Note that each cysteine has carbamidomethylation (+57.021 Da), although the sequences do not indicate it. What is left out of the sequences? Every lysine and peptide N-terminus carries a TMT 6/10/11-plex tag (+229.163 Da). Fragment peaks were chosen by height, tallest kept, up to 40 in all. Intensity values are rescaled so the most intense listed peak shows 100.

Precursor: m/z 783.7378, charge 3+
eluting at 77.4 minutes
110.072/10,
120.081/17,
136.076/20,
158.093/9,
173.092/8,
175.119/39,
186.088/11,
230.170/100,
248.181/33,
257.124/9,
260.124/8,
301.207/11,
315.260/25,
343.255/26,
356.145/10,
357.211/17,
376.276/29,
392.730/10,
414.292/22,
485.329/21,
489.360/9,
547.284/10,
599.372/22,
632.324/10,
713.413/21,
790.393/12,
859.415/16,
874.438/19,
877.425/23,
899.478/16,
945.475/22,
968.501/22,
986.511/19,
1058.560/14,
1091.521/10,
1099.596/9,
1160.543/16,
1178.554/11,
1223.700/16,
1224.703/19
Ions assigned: whole tag = 230.170, y1 = 175.119, b6 = 877.425, y9 = 945.475, y8 = 874.438, b6-H2O = 859.415, b9-H2O = 1160.543, y10 = 1058.560, b5 = 790.393, b9 = 1178.554, b8 = 1091.521, b3 = 632.324, y5 = 547.284, y1-NH3 = 158.093
Sequences that fit:
#1 WSETGSVDSLLAAQQSLGDR (99%)
Modified residues: only the fixed ones
Molecular formula: C97[13C]4H162N27[15N]O36
Error: +4.4 ppm
Matched intensity: 41%
Bonds covered: 10 of 19
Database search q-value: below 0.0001
From protein: DRTGG domain-containing protein (Synpcc7942_0863, Q31PX6)
Neutral mass: 2348.192 Da

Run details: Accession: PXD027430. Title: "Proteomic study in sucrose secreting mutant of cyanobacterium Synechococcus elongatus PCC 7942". Organism: Synechococcus elongatus PCC 7942 = FACHB-805. Sample conditions: strain: PCC 7942. The digesting enzyme was trypsin. The instrument in this experiment was Q Exactive HF.